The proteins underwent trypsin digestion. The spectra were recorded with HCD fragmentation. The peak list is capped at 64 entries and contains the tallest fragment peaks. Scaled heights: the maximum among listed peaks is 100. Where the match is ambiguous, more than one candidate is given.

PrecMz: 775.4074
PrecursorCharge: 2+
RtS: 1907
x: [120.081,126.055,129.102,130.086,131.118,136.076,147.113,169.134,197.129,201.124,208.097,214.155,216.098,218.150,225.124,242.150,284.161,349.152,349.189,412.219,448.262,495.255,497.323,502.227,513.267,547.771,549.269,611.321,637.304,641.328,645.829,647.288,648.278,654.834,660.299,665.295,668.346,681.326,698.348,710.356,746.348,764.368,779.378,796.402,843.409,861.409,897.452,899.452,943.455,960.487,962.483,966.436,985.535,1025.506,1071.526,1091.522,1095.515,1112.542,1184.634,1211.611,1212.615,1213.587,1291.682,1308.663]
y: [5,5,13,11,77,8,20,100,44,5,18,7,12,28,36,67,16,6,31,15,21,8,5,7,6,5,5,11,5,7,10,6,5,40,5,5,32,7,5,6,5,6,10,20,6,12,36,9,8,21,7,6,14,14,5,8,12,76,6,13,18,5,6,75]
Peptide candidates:
#1 LQPVSQTQGYVMAK | 99%
Order not shown by the fragments: L1-Q2
Labelled peaks: y1-H2O = 129.102, y1-NH3 = 130.086, imm. Y = 136.076, y1 = 147.113, int(PV-CO) = 169.134, int(PV) = 197.129, y2-NH3 = 201.124, a2 = 214.155, int(SQ) = 216.098, y2 = 218.150, b2-NH3 = 225.124, b2 = 242.150, int(PVS) = 284.161, int(QGY) = 349.152, y3 = 349.189, int(QPVS) = 412.219, y4 = 448.262, int(PVSQT) = 513.267, y10-H2O++ = 547.771, y5 = 611.321, int(PVSQTQ) = 641.328, y12-H2O++ = 645.829, y12++ = 654.834, y6 = 668.346, y13-NH3++ = 710.356, y7-NH3 = 779.378, y7 = 796.402, y8 = 897.452, y9 = 1025.506, y10-NH3 = 1095.515, y10 = 1112.542, y11 = 1211.611, y11 isotope = 1212.615, y12 = 1308.663